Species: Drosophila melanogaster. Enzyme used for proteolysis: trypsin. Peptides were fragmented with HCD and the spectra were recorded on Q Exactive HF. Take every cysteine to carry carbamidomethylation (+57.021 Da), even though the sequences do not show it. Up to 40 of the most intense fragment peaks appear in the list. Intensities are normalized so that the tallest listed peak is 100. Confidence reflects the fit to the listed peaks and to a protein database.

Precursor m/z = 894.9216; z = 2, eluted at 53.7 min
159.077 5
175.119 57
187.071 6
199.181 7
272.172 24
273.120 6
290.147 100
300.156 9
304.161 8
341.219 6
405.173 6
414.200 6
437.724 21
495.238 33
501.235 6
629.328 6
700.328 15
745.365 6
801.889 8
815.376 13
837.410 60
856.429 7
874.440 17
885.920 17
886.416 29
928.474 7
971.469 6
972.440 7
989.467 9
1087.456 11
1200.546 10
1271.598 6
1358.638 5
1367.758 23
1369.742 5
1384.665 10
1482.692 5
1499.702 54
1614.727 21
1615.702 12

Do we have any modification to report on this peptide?
Modifications to report: none.

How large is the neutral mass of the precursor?
Mass (neutral) 1787.829 Da, computed as (m/z − 1.00728) × 2.

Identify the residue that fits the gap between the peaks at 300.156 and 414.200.
The spacing comes out at 114.044. That corresponds to asparagine (N), residue mass 114.043.

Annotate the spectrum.
175.119 = y1 +R, 290.147 = y2 +D, 405.173 = y3 +D, 874.440 = y7, 989.467 = y8 +D, 495.238 = y8++, 801.889 = y14++, 837.410 = y15++ +A, 187.071 = b2 +DA, 300.156 = b3 +L, 414.200 = b4 +N, 501.235 = b5 +S, 1384.665 = b13, 1499.702 = b14 +D, 1614.727 = b15 +D, 273.120 = y2-NH3, 856.429 = y7-H2O, 972.440 = y8-NH3, 1200.546 = y10-NH3, 1271.598 = y11-NH3, 159.077 = a2, 885.920 = parent-H2O++, 886.416 = parent-NH3++

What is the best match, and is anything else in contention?
DALNSALDDELARDDR - 0.99

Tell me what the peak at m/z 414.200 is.
What appears at m/z 414.200 is b4, namely the first 4 residues (DALN), charge 1+.

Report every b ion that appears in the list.
b2, b3, b4, b5, b13, b14 and b15.

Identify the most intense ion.
m/z 290.147 is y2: the last 2 residues (DR), charge 1+.

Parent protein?
Pyruvate dehydrogenase E1 component subunit beta, mitochondrial (Pdhb, Q7K5K3), residues 33 to 48.